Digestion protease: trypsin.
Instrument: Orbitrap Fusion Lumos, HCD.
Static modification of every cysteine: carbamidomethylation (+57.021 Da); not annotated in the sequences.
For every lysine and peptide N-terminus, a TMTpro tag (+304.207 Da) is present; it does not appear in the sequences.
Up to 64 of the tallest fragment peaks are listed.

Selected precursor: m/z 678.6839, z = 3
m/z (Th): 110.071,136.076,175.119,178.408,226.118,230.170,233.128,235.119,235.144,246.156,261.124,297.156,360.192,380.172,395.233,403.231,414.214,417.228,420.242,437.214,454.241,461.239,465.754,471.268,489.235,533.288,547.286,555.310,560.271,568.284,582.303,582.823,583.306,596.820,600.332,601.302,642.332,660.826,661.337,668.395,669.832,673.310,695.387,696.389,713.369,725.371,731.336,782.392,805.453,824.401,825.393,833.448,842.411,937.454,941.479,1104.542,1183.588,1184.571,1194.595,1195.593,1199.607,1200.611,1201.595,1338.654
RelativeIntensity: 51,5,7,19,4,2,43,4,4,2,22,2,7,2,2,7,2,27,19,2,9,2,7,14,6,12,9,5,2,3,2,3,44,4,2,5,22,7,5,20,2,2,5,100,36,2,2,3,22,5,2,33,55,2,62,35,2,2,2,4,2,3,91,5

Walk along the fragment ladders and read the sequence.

Precursor neutral mass is 2033.030 Da (m/z 678.6839, charge state 3+).

The y series goes from the C-terminus, and its starting value is water plus a proton (19.018):
y1 175.119: +156.101 = R
y2 246.156: +71.037 = A
y4 471.268: +225.112 = a gap that fits P + Q (order open)
y6 642.332: +171.064 = a gap that fits G + N (order open)
y7 713.369: +71.037 = A
y8 842.411: +129.042 = E
y9 941.479: +99.068 = V
y10 1104.542: +163.063 = Y
y11 1201.595: +97.053 = P
y12 1338.654: +137.059 = H
Going from the last y ion to the whole peptide (MH+): 695.38 = unidentified residues

b ladder, read from the N-terminal end, beginning with a proton (1.007):
b1 420.242: +419.235 = D with the terminal +304.21
b2 583.306: +163.064 = Y
b3 696.389: +113.083 = L/I
b4 833.448: +137.059 = H

Putting the steps together: DYLHPYVEA[171.064 Da][225.112 Da]AR. This is not a full sequence. L is written for L/I.

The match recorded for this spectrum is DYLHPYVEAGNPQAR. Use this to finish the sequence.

Gap 171.064 -> GN (171.064)
Gap 225.112 -> PQ (225.111)
The whole peptide comes to 2033.029 Da, against 2033.030 measured.

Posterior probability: 0.99
Ion assignments: 696.389 is b3, 1201.595 is y11, 941.479 is y9, 842.411 is y8, 110.071 is imm H, 583.306 is b2, 233.128 is internal-PY-CO, 713.369 is y7, 1104.542 is y10, 833.448 is b4, 417.228 is b4 2+, 642.332 is y6, 261.124 is internal-PY, 805.453 is a4, 668.395 is a3, 420.242 is b1, 471.268 is y4, 454.241 is y4-NH3, 547.286 is b6 2+, 660.826 is y12-H2O 2+, 360.192 is internal-PYV, 175.119 is y1, 465.754 is b5 2+, 489.235 is internal-PYVE, 136.076 is imm Y, 1338.654 is y12, 824.401 is y8-H2O, 661.337 is b8 2+, 601.302 is y11 2+, 555.310 is a2, 596.820 is b7 2+, 235.119 is internal-HP, 226.118 is internal-PQ, 568.284 is y5-NH3, 782.392 is b11 2+, 1184.571 is y11-NH3, 414.214 is internal-YLH, 560.271 is internal-PYVEA, 725.371 is b10 2+, 246.156 is y2, 825.393 is y8-NH3, 669.832 is y12 2+, 1183.588 is y11-H2O, 297.156 is internal-PQA